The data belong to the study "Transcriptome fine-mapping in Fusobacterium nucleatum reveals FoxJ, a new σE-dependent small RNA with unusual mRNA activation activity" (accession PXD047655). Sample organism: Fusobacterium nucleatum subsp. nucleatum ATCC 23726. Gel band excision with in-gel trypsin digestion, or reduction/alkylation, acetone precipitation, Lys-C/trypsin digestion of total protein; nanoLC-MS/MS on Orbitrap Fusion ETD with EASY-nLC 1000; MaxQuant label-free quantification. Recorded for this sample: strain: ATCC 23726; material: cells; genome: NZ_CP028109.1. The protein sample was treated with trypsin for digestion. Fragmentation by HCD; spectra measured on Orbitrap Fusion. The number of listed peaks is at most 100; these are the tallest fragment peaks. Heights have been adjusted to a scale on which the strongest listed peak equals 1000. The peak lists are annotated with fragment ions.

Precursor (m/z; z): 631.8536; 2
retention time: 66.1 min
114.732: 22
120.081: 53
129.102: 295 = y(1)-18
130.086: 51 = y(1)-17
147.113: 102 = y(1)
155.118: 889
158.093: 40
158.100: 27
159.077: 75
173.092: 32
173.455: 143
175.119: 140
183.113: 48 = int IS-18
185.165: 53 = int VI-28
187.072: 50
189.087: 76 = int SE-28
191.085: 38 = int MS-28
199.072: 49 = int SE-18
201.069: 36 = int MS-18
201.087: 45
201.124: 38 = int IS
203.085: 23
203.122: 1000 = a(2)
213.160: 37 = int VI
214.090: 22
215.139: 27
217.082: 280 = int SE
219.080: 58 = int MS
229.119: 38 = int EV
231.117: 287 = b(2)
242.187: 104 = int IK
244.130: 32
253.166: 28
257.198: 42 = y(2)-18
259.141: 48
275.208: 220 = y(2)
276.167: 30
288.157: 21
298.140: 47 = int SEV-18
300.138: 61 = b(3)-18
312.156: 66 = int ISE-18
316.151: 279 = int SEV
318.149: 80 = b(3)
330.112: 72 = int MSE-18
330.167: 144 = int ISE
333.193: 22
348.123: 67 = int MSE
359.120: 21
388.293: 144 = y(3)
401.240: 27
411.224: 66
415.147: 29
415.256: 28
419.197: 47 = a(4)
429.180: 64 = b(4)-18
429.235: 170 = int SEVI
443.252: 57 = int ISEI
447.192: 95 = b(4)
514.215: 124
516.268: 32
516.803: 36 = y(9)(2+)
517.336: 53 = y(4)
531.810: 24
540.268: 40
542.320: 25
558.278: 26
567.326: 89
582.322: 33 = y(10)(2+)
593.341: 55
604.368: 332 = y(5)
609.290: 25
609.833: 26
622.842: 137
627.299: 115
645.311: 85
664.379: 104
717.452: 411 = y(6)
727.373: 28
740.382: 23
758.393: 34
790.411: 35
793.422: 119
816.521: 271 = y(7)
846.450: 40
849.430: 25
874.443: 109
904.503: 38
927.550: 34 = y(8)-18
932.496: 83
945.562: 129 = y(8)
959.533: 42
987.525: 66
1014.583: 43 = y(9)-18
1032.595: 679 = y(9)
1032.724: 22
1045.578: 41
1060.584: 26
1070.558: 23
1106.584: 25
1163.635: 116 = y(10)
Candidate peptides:
* VMSEVISEIKK: very high, 99%
Modifications: none; Mass error: -2.0 ppm; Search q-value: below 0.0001; Precursor neutral mass: 1261.693 Da; Stretches of unproven order: none